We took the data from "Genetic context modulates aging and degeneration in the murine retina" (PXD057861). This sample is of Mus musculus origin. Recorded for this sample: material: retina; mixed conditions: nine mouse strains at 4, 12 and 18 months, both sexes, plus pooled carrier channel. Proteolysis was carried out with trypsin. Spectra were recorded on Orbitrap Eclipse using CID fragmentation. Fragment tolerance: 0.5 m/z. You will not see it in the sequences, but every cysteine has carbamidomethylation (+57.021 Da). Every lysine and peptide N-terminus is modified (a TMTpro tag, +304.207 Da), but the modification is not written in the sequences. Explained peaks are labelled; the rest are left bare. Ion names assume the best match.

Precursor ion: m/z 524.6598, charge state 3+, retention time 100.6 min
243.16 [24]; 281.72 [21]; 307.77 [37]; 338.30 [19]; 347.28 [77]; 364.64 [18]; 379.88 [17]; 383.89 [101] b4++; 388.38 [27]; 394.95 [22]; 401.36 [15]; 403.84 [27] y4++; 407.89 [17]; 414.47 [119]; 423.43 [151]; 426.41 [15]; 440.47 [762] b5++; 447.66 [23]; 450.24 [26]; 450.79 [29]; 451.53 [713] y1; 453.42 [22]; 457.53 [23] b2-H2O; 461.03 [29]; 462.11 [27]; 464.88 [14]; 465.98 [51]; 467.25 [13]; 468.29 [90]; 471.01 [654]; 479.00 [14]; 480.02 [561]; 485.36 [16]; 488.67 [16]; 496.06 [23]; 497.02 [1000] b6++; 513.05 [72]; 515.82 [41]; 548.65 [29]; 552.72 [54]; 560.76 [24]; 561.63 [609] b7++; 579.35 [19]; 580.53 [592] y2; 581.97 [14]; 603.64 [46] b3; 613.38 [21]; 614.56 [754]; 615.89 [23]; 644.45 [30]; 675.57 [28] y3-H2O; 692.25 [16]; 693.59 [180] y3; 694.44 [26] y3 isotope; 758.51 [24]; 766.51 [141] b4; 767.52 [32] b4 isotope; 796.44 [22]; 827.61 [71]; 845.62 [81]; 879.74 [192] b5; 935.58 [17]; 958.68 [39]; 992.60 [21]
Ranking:
1) GLQYLLEK | moderate, 80%
2) anything else | very low, 20%
Measured neutral mass: 1570.958 Da